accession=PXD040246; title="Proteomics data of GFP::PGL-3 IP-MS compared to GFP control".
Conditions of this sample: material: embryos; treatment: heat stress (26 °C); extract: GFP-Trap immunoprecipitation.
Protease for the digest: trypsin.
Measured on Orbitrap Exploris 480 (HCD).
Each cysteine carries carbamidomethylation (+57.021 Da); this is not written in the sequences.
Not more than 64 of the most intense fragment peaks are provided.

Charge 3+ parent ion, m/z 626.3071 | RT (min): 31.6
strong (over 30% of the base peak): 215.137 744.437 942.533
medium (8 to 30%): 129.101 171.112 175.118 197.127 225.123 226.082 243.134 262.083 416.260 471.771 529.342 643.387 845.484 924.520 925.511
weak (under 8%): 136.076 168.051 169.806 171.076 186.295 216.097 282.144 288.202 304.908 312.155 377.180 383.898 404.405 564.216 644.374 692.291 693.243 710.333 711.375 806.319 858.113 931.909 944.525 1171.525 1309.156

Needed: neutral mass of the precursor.
Multiplying (m/z − 1.00728) by 3 gives a neutral mass of 1875.899 Da.

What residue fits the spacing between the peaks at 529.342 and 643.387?
The residue matching the gap of 114.045 is asparagine (N), residue mass 114.043.

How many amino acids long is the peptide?
16 residues.

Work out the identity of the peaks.
y1 = 175.118 | y2 = 288.202 | y3 = 416.260 | y4 = 529.342 | y5 = 643.387 | y6 = 744.437 | y7 = 845.484 | y8 = 942.533 | y8++ = 471.771 | b2 = 243.134 | b6 = 692.291 | y8-H2O = 924.520 | y8-NH3 = 925.511 | b2-H2O = 225.123 | b3-H2O = 312.155 | a2 = 215.137 | TN internal = 216.097 | NM(ox) internal = 262.083

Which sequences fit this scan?
ELSTNM(ox)NEPTTNIQIR
ID confidence: 99%
Competing matches: -

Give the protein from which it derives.
UBX domain-containing protein 2 (ubxn-2, Q9N2W5), residues 213 to 228.

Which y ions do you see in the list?
y1, y2, y3, y4, y5, y6, y7 and y8.